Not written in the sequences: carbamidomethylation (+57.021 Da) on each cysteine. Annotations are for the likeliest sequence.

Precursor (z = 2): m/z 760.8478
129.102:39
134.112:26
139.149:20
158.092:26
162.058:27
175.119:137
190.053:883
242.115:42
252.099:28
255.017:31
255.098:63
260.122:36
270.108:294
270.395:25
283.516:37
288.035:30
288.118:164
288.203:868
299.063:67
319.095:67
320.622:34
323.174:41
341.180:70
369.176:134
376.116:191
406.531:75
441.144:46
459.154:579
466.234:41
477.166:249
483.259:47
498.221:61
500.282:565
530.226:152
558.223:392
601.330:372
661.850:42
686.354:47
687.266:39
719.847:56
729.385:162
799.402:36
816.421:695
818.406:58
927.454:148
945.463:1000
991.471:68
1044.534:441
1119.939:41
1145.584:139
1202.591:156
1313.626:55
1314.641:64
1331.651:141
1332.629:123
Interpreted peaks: 158.092 y1-NH3 | 162.058 a1 | 175.119 y1 | 190.053 b1 | 255.098 b2-CH4SO | 270.108 int EGT-H2O | 288.118 int EGT | 288.203 y2 | 319.095 b2 | 376.116 b3 | 459.154 b4-H2O | 477.166 b4 | 483.259 y4-NH3 | 500.282 y4 | 558.223 b5-H2O | 601.330 y5 | 687.266 b6-H2O | 729.385 y6 | 799.402 y7-NH3 | 816.421 y7 | 927.454 y8-H2O | 945.463 y8 | 1044.534 y9 | 1145.584 y10 | 1202.591 y11 | 1313.626 y12-H2O | 1331.651 y12
Best hit: [+42.0106]-M[+15.9949]EGTVESQTPDLR (very high)
Mods: acetylation on the N-terminus and oxidation on M1
Formula: C61H101N17O26S
Calculated mass: 1519.6824 Da
Error: -0.9 ppm
Explained intensity: 84%
Source protein: Leucine rich adaptor protein 1 (LURAP1, Q96LR2)
Species: Homo sapiens
Observed mass: 1519.681 Da

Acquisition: Sample source (organism): Homo sapiens. The digestion used trypsin. The method of fragmentation was HCD.